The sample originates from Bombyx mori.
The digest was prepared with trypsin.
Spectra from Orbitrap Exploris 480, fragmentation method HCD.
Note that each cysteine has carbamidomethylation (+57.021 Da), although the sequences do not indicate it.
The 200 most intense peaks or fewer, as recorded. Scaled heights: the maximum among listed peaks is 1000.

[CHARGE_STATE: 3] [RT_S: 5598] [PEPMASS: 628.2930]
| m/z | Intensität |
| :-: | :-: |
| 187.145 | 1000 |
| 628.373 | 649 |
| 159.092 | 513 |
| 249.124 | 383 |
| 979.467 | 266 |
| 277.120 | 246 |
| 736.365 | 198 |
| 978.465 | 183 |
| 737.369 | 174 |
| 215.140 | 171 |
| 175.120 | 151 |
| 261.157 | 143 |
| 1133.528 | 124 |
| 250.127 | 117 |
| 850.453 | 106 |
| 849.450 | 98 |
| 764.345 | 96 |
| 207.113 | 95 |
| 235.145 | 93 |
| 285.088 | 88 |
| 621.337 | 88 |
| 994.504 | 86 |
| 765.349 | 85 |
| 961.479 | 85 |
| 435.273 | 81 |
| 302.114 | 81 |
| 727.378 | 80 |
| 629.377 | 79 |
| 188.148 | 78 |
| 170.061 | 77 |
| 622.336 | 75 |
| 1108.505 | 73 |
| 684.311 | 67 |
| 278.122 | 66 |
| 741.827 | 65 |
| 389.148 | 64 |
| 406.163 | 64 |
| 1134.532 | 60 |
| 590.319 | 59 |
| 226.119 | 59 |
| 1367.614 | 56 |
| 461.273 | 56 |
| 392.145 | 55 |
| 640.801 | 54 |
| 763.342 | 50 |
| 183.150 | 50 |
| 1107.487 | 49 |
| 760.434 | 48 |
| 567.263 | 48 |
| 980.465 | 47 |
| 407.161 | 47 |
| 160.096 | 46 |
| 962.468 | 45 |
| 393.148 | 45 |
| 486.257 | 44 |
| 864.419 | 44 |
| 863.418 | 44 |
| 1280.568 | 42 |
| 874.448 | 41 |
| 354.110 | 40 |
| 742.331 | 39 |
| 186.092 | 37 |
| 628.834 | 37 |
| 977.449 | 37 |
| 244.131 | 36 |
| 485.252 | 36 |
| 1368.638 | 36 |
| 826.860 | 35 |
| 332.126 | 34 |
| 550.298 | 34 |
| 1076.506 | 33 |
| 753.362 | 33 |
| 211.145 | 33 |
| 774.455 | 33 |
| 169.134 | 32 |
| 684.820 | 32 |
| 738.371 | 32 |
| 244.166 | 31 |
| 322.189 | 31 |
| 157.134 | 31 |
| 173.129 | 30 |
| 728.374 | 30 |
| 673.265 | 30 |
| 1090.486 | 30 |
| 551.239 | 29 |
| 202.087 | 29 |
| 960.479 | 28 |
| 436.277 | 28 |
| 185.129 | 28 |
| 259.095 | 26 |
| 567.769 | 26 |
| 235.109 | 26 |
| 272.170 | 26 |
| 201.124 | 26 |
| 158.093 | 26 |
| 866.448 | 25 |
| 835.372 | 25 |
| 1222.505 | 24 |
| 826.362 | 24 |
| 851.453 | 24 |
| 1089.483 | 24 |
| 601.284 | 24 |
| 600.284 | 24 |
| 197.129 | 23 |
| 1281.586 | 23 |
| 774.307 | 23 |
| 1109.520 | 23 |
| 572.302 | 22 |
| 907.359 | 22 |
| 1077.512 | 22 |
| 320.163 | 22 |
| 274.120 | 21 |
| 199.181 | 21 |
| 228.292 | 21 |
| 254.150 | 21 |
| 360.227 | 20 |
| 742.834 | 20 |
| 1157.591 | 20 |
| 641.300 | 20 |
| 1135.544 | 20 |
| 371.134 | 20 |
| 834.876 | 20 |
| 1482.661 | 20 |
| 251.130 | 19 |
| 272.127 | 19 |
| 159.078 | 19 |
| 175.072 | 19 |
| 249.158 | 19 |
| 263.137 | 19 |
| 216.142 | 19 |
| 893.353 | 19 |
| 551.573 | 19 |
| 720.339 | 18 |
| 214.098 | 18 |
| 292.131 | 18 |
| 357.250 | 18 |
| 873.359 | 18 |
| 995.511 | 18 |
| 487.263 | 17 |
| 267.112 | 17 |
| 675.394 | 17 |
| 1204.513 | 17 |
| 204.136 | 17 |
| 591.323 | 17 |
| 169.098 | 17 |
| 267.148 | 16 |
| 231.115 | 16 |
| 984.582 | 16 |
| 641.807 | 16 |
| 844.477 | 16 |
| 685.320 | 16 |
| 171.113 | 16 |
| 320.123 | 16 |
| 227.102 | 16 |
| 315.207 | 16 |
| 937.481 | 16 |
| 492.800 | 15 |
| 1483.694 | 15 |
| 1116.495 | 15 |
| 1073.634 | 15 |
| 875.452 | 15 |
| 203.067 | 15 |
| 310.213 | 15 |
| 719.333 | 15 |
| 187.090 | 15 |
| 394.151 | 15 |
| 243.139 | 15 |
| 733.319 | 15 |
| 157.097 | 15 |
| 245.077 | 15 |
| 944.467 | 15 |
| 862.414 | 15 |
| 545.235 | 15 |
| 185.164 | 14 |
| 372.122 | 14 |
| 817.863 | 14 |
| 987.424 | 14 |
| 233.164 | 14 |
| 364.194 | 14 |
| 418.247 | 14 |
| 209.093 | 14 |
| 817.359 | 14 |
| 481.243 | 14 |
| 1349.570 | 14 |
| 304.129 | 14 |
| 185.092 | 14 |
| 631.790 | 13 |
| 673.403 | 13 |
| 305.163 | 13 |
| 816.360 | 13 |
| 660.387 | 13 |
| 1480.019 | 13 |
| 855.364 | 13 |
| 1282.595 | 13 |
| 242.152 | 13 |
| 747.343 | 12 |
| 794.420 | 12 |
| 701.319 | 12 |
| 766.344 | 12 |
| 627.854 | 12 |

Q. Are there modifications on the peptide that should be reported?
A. No, none.

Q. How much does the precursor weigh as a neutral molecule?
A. 1881.857 Da, calculated as (m/z − 1.00728) × 3.

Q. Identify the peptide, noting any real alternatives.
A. TLWDSFGDSFHETVNK
Estimated confidence: secure
Not ruled out: none found

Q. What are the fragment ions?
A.
261.157: y2
360.227: y3
461.273: y4
590.319: y5
727.378: y6
364.194: y6++
874.448: y7
961.479: y8
481.243: y8++
1076.506: y9
1133.528: y10
567.263: y10++
640.801: y11++
1367.614: y12
684.311: y12++
1482.661: y13
741.827: y13++
834.876: y14++
215.140: b2
244.131: y2-NH3
572.302: y5-H2O
1116.495: y10-NH3
631.790: y11-H2O++
733.319: y13-NH3++
826.362: y14-NH3++
197.129: b2-H2O
187.145: a2
274.120: internal-SFG-H2O
292.131: internal-SFG
320.123: internal-FGD
371.134: internal-WDS-H2O
389.148: internal-WDS
407.161: internal-DSFG
159.092: imm W
160.096: imm W 13C
188.148: a2 13C
216.142: b2 13C
567.769: y10++ 13C
591.323: y5 13C
641.300: y11++ 13C
641.807: y11++ 13C2
742.331: y13++ 13C
742.834: y13++ 13C2
826.860: y14-NH3++ 13C
835.372: y14++ 13C
875.452: y7 13C
1077.512: y9 13C
1134.532: y10 13C
1135.544: y10 13C2
Probably mixed in: FEDVYDYFR (2+), giving y1 175.120, b2 277.120, y2 322.189, b3 392.145, y3 485.252, y4 600.284, y5 763.342, y6 862.414